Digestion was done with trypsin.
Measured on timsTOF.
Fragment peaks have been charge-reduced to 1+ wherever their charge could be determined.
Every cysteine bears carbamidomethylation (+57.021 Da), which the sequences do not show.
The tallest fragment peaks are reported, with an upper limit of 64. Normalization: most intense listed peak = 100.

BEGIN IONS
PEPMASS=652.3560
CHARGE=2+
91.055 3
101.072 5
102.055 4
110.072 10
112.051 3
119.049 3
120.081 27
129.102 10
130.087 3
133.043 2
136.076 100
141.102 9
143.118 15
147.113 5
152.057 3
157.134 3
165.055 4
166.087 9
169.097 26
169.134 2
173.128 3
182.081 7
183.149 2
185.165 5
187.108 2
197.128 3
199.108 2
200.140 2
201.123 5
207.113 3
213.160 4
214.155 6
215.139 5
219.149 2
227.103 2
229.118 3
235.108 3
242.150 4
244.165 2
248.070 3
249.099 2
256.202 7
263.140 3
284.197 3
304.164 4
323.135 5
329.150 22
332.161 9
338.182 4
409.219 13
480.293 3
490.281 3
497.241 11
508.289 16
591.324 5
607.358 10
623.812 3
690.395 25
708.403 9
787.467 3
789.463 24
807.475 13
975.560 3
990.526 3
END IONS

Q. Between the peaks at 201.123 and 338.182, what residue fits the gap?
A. The spacing comes out at 137.059. That corresponds to histidine (H), residue mass 137.059.

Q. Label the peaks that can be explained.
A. 166.087 [y1], 329.150 [y2], 497.241 [y4], 201.123 [b2], 338.182 [b3], 409.219 [b4], 508.289 [b5], 607.358 [b6], 708.403 [b7], 807.475 [b8], 975.560 [b10], 490.281 [b5-H2O], 690.395 [b7-H2O], 789.463 [b8-H2O], 173.128 [a2], 480.293 [a5], 141.102 [int. PA-CO], 169.097 [int. PA], 169.134 [int. VP-CO], 197.128 [int. VP], 207.113 [int. AY-CO], 235.108 [int. AY], 332.161 [int. PAY], 110.072 [imm(H)], 120.081 [imm(F)], 136.076 [imm(Y)]

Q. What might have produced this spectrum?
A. VTHAVVTVPAYF
Estimated confidence: 0.99

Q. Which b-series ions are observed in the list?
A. b2, b3, b4, b5, b6, b7, b8 and b10.